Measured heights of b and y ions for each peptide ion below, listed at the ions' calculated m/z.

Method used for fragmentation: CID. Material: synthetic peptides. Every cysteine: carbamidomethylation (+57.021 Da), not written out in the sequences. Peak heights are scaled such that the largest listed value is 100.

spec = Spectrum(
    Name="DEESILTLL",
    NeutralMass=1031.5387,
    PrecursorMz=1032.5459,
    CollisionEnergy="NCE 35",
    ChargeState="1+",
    mz_array=[574.235, 687.320, 788.367, 901.451],
    intensity_array=[3, 8, 24, 100],
    ann=["b5", "b6", "b7", "b8"]
)

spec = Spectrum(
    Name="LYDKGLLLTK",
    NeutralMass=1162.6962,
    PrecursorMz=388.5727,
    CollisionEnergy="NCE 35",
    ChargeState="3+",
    mz_array=[147.113, 237.668, 248.160, 277.155, 345.695, 361.245, 402.237, 444.282, 474.329, 525.813, 644.434, 690.382, 803.466],
    intensity_array=[1, 3, 3, 7, 3, 12, 2, 51, 6, 100, 4, 4, 1],
    ann=["y1", "y4++", "y2", "b2", "b6++", "y3", "b7++", "y8++", "y4", "y9++", "y6", "b6", "b7"]
)

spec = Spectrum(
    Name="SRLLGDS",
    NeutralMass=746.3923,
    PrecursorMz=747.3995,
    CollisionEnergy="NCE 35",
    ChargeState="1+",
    mz_array=[244.140, 357.224, 470.309, 504.266, 527.330, 642.357, 660.367],
    intensity_array=[2, 2, 1, 1, 3, 100, 17],
    ann=["b2", "b3", "b4", "y5", "b5", "b6", "y6"]
)

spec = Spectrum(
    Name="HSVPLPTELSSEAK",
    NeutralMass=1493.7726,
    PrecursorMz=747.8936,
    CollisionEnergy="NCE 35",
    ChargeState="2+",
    mz_array=[225.098, 324.167, 534.303, 586.314, 634.341, 635.848, 861.446, 961.484, 1074.568, 1171.620, 1270.689, 1277.637, 1348.674, 1357.721],
    intensity_array=[8, 11, 4, 3, 2, 5, 2, 15, 2, 100, 19, 4, 2, 7],
    ann=["b2", "b3", "b5", "y11++", "y6", "y12++", "b8", "y9", "y10", "y11", "y12", "b12", "b13", "y13"]
)

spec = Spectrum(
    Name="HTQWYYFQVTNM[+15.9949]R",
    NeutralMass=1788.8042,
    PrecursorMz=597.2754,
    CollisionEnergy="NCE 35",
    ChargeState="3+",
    mz_array=[269.126, 277.130, 318.660, 322.154, 358.661, 382.690, 436.197, 440.193, 456.224, 513.727, 537.245, 537.755, 553.252, 577.756, 619.287, 627.291, 636.313, 677.814, 716.315, 734.836, 764.372, 808.354, 879.378, 911.440, 1026.447, 1074.504, 1154.505],
    intensity_array=[2, 3, 7, 6, 5, 11, 29, 20, 23, 30, 100, 28, 6, 37, 9, 100, 51, 38, 24, 3, 25, 7, 55, 8, 9, 2, 13],
    ann=["y4++", "b4++", "y5++", "y2", "b5++", "y6++", "y3", "b6++", "y7++", "b7++", "y4", "y8++", "b4", "b8++", "y9++", "b9++", "y5", "b10++", "b5", "b11++", "y6", "b12++", "b6", "y7", "b7", "y8", "b8"]
)